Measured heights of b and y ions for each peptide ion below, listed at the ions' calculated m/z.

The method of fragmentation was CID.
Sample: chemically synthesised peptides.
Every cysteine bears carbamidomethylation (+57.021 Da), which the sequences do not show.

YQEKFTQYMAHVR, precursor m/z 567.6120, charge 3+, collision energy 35
175.1190 3 y1
206.1268 4 y3++
241.6453 3 y4++
274.1874 5 y2
275.1370 7 b4++
292.1292 15 b2
307.1656 6 y5++
348.6712 1 b5++
388.6972 15 y6++
399.1951 3 b6++
411.2463 19 y3
421.1718 7 b3
452.7265 6 y7++
463.2243 7 b7++
482.2834 55 y4
503.2504 6 y8++
544.7560 14 b8++
549.2667 14 b4
576.7845 9 y9++
610.2762 5 b9++
613.3239 41 y5
640.8320 9 y10++
645.7948 2 b10++
696.3351 24 b5
705.3533 100 y11++
714.3243 9 b11++
763.8585 5 b12++
769.3826 16 y12++
776.3872 42 y6
797.3828 6 b6
904.4458 3 y7
925.4414 13 b7
1005.4935 3 y8
1088.5048 6 b8
1152.5619 1 y9
1219.5452 2 b9
1290.5823 1 b10

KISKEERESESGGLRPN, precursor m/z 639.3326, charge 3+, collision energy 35
229.1603 1 b4++
230.1135 1 y2
242.1863 3 b2
278.6637 1 y5++
307.1745 1 y6++
329.2183 1 b3
358.2029 1 b6++
386.2146 1 y3
415.2118 1 y8++
436.2534 1 b7++
457.3133 2 b4
499.2987 1 y4
500.7747 1 b8++
523.2491 1 y10++
544.2908 2 b9++
556.3202 5 y5
586.3559 3 b5
601.2996 10 y11++
608.8120 12 b10++
613.3416 7 y6
652.3281 2 b11++
665.8209 18 y12++
680.8388 2 b12++
700.3737 9 y7
709.3495 1 b13++
715.3985 1 b6
730.3422 18 y13++
765.8915 2 b14++
794.3897 10 y14++
829.4163 34 y8
837.9057 100 y15++
843.9421 6 b15++
871.4996 1 b7
892.4685 3 b16++
894.4478 48 y16++
916.4483 2 y9
1000.5422 1 b8
1045.4908 1 y10
1087.5742 1 b9
1216.6168 1 b10
1417.6918 1 b13

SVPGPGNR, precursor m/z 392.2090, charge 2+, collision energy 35
175.1190 1 y1
187.1077 3 b2
222.1217 1 y4++
284.1605 1 b3
289.1619 1 y2
299.1588 100 y6++
341.1819 1 b4
346.1833 1 y3
438.2347 1 b5
443.2361 1 y4
495.2562 1 b6
500.2576 1 y5
597.3104 11 y6
609.2991 1 b7
696.3787 1 y7

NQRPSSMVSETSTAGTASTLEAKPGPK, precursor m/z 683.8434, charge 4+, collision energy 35
242.8097 2 y7+++
243.1088 2 b2
244.1656 5 y2
280.5044 1 y8+++
292.1510 1 b5++
299.1896 2 y6++
301.1870 1 y3
314.1869 2 y9+++
335.6670 2 b6++
343.1976 2 y10+++
398.2398 2 y4
399.2099 4 b3
401.1872 7 b7++
420.2529 1 y8++
443.2454 3 y14+++
450.7214 63 b8++
470.7767 4 y9++
494.2375 24 b9++
496.2627 3 b4
514.2928 3 y10++
526.3348 5 y5
539.6212 2 y17+++
549.8113 8 y11++
558.7587 24 b10++
582.6354 4 y18+++
583.2947 5 b5
597.3719 6 y6
600.3351 23 y12++
609.2826 58 b11++
611.6461 26 y19+++
628.8459 66 y13++
644.6689 14 y20+++
652.7986 21 b12++
664.3644 48 y14++
670.3267 45 b6
688.3490 1 y21+++
703.3224 6 b13++
714.8883 60 y15++
717.3597 1 y22+++
726.4145 2 y7
738.8410 28 b14++
746.3704 5 y23+++
758.4043 82 y16++
767.3517 5 b15++
779.0447 4 b23+++
801.3672 23 b7
808.9282 99 y17++
817.8755 6 b16++
830.4027 26 b25+++
830.7550 26 y25+++
839.4985 5 y8
853.3941 4 b17++
862.7537 10 b26+++
873.4412 37 y26+++
873.4494 37 y18++
900.4356 34 b8
916.9655 100 y19++
940.5462 2 y9
947.4340 2 b19++
966.4996 11 y20++
987.4677 5 b9
1027.5782 1 y10
1032.0199 1 y21++
1068.4973 1 b21++
1098.6154 1 y11
1116.5103 2 b10
1167.5782 1 y24++
1199.6631 1 y12
1217.5579 1 b11
1256.6844 1 y13
1428.7693 1 y15

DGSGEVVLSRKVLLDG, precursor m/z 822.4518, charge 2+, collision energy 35
260.0877 1 b3
304.1503 1 y3
317.1092 1 b4
417.2344 3 y4
444.2691 1 y8++
446.1518 7 b5
516.3028 2 y5
545.2202 10 b6
550.3453 2 y10++
564.8040 2 b11++
599.8795 11 y11++
614.3383 25 b12++
644.2886 14 b7
644.3978 14 y6
664.4008 2 y12++
670.8802 22 b13++
692.9116 6 y13++
727.4223 31 b14++
736.4276 7 y14++
757.3727 9 b8
764.9383 92 y15++
784.9358 100 b15++
800.4988 7 y7
844.4047 3 b9
887.5309 20 y8
1000.5058 39 b10
1000.6149 39 y9
1099.6833 23 y10
1128.6007 16 b11
1198.7518 9 y11
1227.6692 22 b12
1327.7944 1 y12
1340.7533 3 b13
1384.8158 1 y13
1453.8373 1 b14
1471.8479 1 y14

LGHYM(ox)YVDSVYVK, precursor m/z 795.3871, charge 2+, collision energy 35
246.1812 2 y2
308.1717 7 b3
355.6896 1 y6++
391.1705 1 b6++
405.2238 1 y7++
409.2445 8 y3
440.7047 1 b7++
471.2350 6 b4
498.2182 1 b8++
508.3130 1 y4
541.7342 2 b9++
560.2732 1 y9++
591.2684 3 b10++
595.3450 19 y5
618.2704 5 b5
641.8048 1 y10++
672.8001 4 b11++
710.3343 100 y11++
710.3719 100 y6
722.3343 2 b12++
738.8450 12 y12++
781.3338 5 b6
809.4404 6 y7
880.4022 6 b7
972.5037 17 y8
995.4291 14 b8
1082.4612 3 b9
1119.5391 16 y9
1181.5295 10 b10
1282.6024 20 y10
1344.5929 9 b11
1419.6613 1 y11
1443.6613 7 b12
1476.6827 1 y12

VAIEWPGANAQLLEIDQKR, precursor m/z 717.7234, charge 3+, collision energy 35
216.1399 1 y3++
284.1969 2 b3
303.2139 1 y2
394.7167 1 y6++
413.2395 4 b4
431.2725 1 y3
507.8008 1 y8++
546.2994 1 y4
599.3188 14 b5
607.3486 1 y10++
659.3835 1 y5
664.3701 1 y11++
696.3715 2 b6
699.8886 1 y12++
728.3994 3 y13++
753.3930 1 b7
776.9257 100 y14++
788.4261 1 y6
824.4301 1 b8
869.9654 44 y15++
901.5101 1 y7
934.4867 31 y16++
938.4730 1 b9
991.0287 13 y17++
1009.5101 1 b10
1014.5942 1 y8
1026.5472 2 y18++
1137.5687 1 b11
1142.6528 1 y9
1213.6899 1 y10
1250.6528 1 b12
1455.7914 1 y13

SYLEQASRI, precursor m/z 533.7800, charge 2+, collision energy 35
251.1026 30 b2
288.2030 10 y2
352.1903 1 y6++
364.1867 19 b3
375.2350 30 y3
408.7323 24 y7++
446.2722 34 y4
468.2327 100 b8++
490.2640 6 y8++
493.2293 17 b4
574.3307 38 y5
621.2878 12 b5
692.3250 14 b6
703.3734 48 y6
779.3570 5 b7
816.4574 51 y7
935.4581 16 b8

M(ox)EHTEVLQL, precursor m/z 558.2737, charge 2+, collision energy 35
258.0996 1 b4++
260.1605 7 y2
277.0853 1 b2
322.6208 1 b5++
372.1551 1 b6++
373.2445 5 y3
420.2347 1 y7++
428.6971 14 b7++
472.3130 1 y4
484.7560 6 y8++
492.7264 100 b8++
515.1918 1 b4
601.3555 1 y5
644.2344 2 b5
702.4033 1 y6
743.3029 18 b6
839.4622 1 y7
856.3869 21 b7
968.5048 1 y8
984.4455 4 b8

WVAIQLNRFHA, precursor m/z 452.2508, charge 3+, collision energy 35
227.1139 1 y2
265.6453 1 y4++
286.1550 8 b2
357.1921 2 b3
374.1823 1 y3
379.2088 4 y6++
443.2381 15 y7++
470.2762 1 b4
499.7802 14 y8++
530.2834 1 y4
535.2987 100 y9++
564.8193 4 b9++
584.8329 32 y10++
598.3348 1 b5
633.3488 1 b10++
644.3263 2 y5
711.4188 1 b6
757.4104 2 y6
825.4617 1 b7
885.4689 1 y7
998.5530 1 y8

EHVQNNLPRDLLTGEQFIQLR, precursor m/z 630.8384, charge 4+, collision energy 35
247.6215 1 b4++
265.1765 5 y4++
267.1088 1 b2
288.2030 24 y2
304.6430 1 b5++
338.7107 11 y5++
361.6645 1 b6++
363.5247 1 b9+++
366.1772 1 b3
401.8670 1 b10+++
402.7400 17 y6++
416.2616 71 y3
418.2065 14 b7++
439.5617 1 b11+++
467.2613 3 y7++
477.2564 1 b12+++
494.2358 1 b4
495.7720 7 y8++
510.9390 7 b13+++
529.3456 96 y4
530.2984 30 y13+++
544.7834 2 b9++
546.2958 11 y9++
572.9603 38 b15+++
600.3440 2 y15+++
602.8379 5 y10++
615.6465 31 b16+++
638.3583 1 y16+++
658.8389 25 b11++
659.3799 30 y11++
676.3726 74 y17+++
676.4141 74 y5
702.3640 39 b18+++
715.3810 35 b12++
722.3217 3 b6
752.0816 1 y19+++
765.9048 71 b13++
794.4155 29 b14++
794.9439 29 y13++
797.7679 1 y20+++
804.4727 25 y6
835.4057 5 b7
843.4703 4 y14++
858.9368 51 b15++
900.0123 1 y15++
922.9661 100 b16++
932.4584 1 b8
933.5153 2 y7
957.0338 1 y16++
990.5367 2 y8
996.5003 46 b17++
1014.0552 1 y17++
1078.0846 1 y18++
1088.5596 1 b9
1091.5844 1 y9
1117.0717 2 b19++
1127.6188 1 y19++
1203.5865 1 b10
1204.6685 1 y10
1317.7526 1 y11
1429.7546 1 b12
1432.7794 1 y12
1530.8024 1 b13